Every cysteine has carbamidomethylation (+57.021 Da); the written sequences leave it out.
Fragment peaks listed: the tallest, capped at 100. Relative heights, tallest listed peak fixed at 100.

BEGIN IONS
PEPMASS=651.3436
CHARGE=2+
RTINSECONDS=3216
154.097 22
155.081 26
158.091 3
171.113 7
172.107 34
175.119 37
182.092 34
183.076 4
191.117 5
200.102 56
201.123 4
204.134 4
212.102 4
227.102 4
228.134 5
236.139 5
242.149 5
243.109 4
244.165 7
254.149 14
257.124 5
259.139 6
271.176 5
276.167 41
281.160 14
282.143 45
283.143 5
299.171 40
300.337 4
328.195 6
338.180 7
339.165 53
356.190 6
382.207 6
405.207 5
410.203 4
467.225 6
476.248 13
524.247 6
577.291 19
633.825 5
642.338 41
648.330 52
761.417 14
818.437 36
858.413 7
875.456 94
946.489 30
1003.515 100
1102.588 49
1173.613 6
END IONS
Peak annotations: 175.119 is y1 +R; 276.167 is y2 +T; 405.207 is y3 +E; 476.248 is y4 +A; 577.291 is y5 +T; 648.330 is y6 +A; 761.417 is y7 +I; 818.437 is y8 +G; 875.456 is y9 +G; 946.489 is y10 +A; 1003.515 is y11 +G; 1102.588 is y12 +V; 1173.613 is y13 +A; 200.102 is b2 +QA; 299.171 is b3 +V; 356.190 is b4 +G; 158.091 is y1-NH3; 259.139 is y2-NH3; 182.092 is b2-H2O; 183.076 is b2-NH3; 281.160 is b3-H2O; 282.143 is b3-NH3; 338.180 is b4-H2O; 339.165 is b4-NH3; 410.203 is b5-NH3; 467.225 is b6-NH3; 524.247 is b7-NH3; 172.107 is a2; 271.176 is a3; 328.195 is a4; 642.338 is p-H2O²⁺; 171.113 is internal-AV; 228.134 is internal-AVG; 242.149 is internal-GIA; 243.109 is internal-GAGG
Assignment: QAVGAGGIATAETR
Confidence: 99%
Next best: none found
Modifications: none; Precursor mass error: -0.7 ppm; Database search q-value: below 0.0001; Protein match: Protein HflC (hflC, Q5LTT2); Species: Ruegeria pomeroyi; Measured neutral mass: 1300.673 Da

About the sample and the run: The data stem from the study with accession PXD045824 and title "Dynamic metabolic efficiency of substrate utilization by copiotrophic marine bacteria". Species in the dataset: Alteromonas macleodii and Ruegeria pomeroyi DSS-3. Experimental condition: strain: DSS-3; material: cells; medium: acetate. Proteolysis was carried out with trypsin. Instrument = Orbitrap Fusion.